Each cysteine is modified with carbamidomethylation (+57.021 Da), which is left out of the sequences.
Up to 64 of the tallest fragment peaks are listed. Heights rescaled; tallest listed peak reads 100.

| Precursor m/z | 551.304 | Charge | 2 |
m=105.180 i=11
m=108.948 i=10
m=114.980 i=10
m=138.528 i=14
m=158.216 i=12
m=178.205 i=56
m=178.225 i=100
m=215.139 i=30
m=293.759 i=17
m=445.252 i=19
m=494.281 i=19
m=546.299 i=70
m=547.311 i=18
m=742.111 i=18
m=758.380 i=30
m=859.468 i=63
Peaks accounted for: 215.139 a2 | 445.252 y4 | 546.299 y5 | 859.468 y7
Leading candidate: LEAK[GG]TGVNR, 90%
Modified residues: a diglycine remnant of ubiquitin on K4
Molecular formula: C45H80N16O16
Protein: Receptor expression-enhancing protein 5 (REEP5, Q00765)
Position in protein: 26-34

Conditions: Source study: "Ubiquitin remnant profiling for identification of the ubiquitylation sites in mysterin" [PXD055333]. Species of origin: Homo sapiens. Sample conditions: strain: HEK293T; material: cells; genotype: mysterin RZ finger mutant (H4509A) overexpression; extract: K-ε-GG ubiquitin remnant peptide enrichment. Protease for the digest: trypsin. Recorded with HCD fragmentation (instrument: Orbitrap Fusion Lumos).